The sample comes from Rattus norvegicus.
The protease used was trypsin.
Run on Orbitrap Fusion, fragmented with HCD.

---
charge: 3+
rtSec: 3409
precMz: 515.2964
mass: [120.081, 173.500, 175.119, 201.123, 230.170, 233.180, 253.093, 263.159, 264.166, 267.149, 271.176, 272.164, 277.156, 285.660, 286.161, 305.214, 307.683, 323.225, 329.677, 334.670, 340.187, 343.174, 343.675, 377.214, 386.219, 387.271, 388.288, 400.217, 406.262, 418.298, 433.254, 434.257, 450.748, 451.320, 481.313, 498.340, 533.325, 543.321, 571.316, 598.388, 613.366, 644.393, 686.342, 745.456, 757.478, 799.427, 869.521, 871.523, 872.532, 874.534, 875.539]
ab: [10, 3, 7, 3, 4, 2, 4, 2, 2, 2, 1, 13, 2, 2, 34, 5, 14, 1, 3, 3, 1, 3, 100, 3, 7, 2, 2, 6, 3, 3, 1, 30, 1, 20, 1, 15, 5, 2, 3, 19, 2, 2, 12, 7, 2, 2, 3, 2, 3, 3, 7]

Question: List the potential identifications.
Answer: (+304.21)-EHDLFFK(+304.21)
ID confidence: 0.99

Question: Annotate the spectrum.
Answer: b3 2+ 343.68; b2 2+ 286.16; b1 434.26; y1 451.32; y2 598.39; b3 686.34; Imm-F 120.08; y3 745.46; b4 2+ 400.22; tag ion 305.21; int. HD 253.09; b3-H2O 2+ 334.67; b2 571.32; a1 406.26; b4 799.43; b2-H2O 2+ 277.16; a2 543.32

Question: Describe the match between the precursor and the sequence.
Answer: The mass error is -1.2 ppm, as the calculated m/z is 515.2970.

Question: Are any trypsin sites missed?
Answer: No site was missed.

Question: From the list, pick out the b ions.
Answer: b1, b2, b3 and b4.